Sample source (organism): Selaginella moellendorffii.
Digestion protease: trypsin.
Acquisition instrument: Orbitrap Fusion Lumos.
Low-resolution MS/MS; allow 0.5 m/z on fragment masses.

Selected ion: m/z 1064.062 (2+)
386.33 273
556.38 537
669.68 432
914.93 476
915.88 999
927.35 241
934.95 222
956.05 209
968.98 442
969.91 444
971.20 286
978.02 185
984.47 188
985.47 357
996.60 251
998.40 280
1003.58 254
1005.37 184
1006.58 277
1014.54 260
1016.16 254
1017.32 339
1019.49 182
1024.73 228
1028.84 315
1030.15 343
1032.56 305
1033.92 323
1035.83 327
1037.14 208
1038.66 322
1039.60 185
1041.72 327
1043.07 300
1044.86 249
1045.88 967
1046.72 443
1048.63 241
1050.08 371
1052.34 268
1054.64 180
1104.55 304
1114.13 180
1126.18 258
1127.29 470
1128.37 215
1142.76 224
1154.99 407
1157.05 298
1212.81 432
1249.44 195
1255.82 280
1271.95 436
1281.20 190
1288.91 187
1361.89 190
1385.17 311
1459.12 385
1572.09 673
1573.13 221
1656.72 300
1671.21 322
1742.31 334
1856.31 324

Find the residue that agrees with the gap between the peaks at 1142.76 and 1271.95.
A gap of 129.19 fits glutamate (E), residue mass 129.04.

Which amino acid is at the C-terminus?
It is arginine (R).

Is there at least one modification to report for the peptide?
Yes, it carries oxidation on M13.

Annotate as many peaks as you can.
915.88 (y8+), 1572.09 (b15+), 556.38 (y5+), 1271.95 (y11+), 669.68 (y6+), 1212.81 (b12+), 1459.12 (b14+), 1742.31 (b17+), 1856.31 (b18+), 1671.21 (b16+), 1028.84 (y9+), 1385.17 (y12+), 386.33 (y3+), 1142.76 (y10+), 1573.13 (b15+ isotope)

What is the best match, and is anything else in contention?
AGELTAAELENLM[Oxidation]VIVANPR
Match confidence: 99%
Next best: none

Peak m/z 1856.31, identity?
m/z 1856.31 is due to b18+, that is, the first 18 residues (AGELTAAELENLMVIVAN), charge 1+.

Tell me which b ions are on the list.
b12, b14, b15, b16, b17 and b18.

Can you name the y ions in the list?
y3, y5, y6, y8, y9, y10, y11 and y12.

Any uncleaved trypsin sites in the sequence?
Missed cleavages: none.